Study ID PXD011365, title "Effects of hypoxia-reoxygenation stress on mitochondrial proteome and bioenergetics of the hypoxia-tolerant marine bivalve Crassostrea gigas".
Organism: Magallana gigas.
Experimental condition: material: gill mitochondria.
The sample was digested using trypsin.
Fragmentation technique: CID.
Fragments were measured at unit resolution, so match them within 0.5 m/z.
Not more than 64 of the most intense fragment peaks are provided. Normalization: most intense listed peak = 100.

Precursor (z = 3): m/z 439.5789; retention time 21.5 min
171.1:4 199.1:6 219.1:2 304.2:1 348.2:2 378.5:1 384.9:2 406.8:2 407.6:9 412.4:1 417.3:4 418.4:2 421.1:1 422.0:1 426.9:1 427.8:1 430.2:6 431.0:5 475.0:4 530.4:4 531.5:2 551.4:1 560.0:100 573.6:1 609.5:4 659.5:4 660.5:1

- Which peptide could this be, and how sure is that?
  VVGLDKPM(ox)TVNK - 99%

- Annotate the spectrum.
  560.0 y10++; 199.1 b2+; 417.3 y7++; 475.0 y8++; 609.5 y11++; 171.1 a2+; 406.8 y11+++